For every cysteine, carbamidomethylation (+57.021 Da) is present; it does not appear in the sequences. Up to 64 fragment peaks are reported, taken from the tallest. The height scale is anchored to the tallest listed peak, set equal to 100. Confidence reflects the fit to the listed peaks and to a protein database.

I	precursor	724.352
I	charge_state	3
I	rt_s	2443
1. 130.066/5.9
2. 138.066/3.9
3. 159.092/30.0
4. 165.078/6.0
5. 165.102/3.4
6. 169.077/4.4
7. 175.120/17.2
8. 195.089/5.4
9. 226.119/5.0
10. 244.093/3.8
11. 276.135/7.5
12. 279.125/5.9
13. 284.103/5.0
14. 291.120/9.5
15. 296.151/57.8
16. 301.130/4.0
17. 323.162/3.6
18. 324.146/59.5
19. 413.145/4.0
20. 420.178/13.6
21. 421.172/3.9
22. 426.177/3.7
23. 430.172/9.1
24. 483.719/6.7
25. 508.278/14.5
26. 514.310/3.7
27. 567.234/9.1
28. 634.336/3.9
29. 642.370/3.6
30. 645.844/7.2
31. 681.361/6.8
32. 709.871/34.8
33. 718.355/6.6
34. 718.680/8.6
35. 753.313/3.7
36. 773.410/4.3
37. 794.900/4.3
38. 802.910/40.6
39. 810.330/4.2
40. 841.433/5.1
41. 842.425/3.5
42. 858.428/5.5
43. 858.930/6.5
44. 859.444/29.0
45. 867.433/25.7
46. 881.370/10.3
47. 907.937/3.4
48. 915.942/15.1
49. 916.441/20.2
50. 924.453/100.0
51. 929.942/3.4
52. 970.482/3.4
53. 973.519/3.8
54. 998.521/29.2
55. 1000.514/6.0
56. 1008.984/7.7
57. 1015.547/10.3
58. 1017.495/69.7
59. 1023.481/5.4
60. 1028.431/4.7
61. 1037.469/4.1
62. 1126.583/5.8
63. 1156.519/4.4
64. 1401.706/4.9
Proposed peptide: HWNEWGAFQPQMQSLRR (0.99)
Mods: none
Molecular formula: C97H139N31O25S
Calculated mass: 2170.0279 Da
Protein: Beta-crystallin B1 (CRYBB1, P53674)
Position in protein: 215-231
Species: Homo sapiens
Assigned peaks: 924.453: y15^2, 1017.495: y16^2, 324.146: b2, 296.151: a2, 802.910: y13^2, 709.871: y12^2, 159.092: imm. W, 998.521: y8-NH3, 867.433: y14^2, 916.441: y15-NH3^2+i, 175.120: y1, 915.942: y15-NH3^2, 508.278: y8^2, 420.178: b3-H2O, 1015.547: y8, 881.370: b7, 567.234: b4, 430.172: internal WNE, 718.680: prec-NH3^3, 1008.984: y16-NH3^2, 276.135: internal FQ, 645.844: y10^2, 681.361: y11^2, 718.355: prec-H2O^3, 858.930: y14-H2O^2+i, 1126.583: y9-NH3, 858.428: y14-H2O^2, 226.119: internal QP, 1401.706: y12-NH3, 1028.431: b8, 773.410: y6-NH3, 810.330: b6, 301.130: internal WN, 244.093: internal NE, 753.313: b5, 514.310: y4-NH3, 642.370: y5-NH3

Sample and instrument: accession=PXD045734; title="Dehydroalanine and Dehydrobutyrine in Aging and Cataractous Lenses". The specimen is from Homo sapiens. Recorded for this sample: material: lens fiber cells; extract: urea-insoluble fraction; lens region: outer nucleus. Digestion protease: trypsin. The mass spectrometer used was Q Exactive, with HCD as the fragmentation method.